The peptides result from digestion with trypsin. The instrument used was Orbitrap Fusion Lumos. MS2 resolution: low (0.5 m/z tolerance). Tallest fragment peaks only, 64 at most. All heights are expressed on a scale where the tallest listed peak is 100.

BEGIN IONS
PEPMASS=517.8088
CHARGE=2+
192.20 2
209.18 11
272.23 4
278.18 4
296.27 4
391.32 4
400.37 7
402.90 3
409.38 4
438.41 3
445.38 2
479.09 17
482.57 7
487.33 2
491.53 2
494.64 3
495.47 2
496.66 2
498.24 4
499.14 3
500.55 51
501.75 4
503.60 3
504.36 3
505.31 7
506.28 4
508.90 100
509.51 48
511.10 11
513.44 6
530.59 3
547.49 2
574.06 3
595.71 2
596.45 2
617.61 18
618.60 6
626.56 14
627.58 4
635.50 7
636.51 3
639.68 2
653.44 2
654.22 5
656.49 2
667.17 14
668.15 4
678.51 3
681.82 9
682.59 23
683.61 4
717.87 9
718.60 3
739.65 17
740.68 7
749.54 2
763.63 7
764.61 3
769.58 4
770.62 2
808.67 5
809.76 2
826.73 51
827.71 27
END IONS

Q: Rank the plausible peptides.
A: AHSIILQPR - secure, 99%

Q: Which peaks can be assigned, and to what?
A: 272.23 = y2, 400.37 = y3, 513.44 = y4, 626.56 = y5, 739.65 = y6, 826.73 = y7, 209.18 = b2, 296.27 = b3, 409.38 = b4, 635.50 = b6, 763.63 = b7, 808.67 = y7-H2O, 278.18 = b3-H2O, 391.32 = b4-H2O, 617.61 = b6-H2O, 508.90 = prec-H2O++, 618.60 = b6-H2O isotope, 627.58 = y5 isotope, 636.51 = b6 isotope, 740.68 = y6 isotope, 764.61 = b7 isotope, 809.76 = y7-H2O isotope, 827.71 = y7 isotope

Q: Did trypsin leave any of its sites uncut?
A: None present.

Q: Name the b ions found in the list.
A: b2, b3, b4, b6 and b7.